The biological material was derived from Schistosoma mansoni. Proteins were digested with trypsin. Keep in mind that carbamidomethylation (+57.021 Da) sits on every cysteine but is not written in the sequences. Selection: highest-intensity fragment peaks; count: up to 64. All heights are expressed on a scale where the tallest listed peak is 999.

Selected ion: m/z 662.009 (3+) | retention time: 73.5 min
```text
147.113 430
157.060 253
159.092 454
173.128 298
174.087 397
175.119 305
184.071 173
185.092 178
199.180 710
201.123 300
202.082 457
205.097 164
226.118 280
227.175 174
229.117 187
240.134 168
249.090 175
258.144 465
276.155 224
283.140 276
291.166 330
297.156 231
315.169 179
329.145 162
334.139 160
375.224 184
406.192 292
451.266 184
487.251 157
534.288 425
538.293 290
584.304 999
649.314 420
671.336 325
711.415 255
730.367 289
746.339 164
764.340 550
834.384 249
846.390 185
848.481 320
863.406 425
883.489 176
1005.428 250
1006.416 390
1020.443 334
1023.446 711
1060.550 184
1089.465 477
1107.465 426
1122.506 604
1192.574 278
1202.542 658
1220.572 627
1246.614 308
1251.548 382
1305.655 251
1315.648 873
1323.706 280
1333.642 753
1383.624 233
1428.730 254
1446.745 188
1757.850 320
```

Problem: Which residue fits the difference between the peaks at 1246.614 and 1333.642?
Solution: Measured gap 87.028 versus residue mass 87.032: a match to serine (S).

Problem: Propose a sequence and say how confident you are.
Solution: IIDVNRHPDADSLYVEK, probability 0.99

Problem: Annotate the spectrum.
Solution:
y1: 147.113
a2: 199.180
b2: 227.175
y2-H2O: 258.144
y2: 276.155
internal-DVN: 329.145
y3: 375.224
y4: 538.293
b6: 711.415
b7: 848.481
b9: 1060.550
b11: 1246.614
a12: 1305.655
b12-H2O: 1315.648
b12: 1333.642
b13-H2O: 1428.730
b13: 1446.745
y15: 1757.850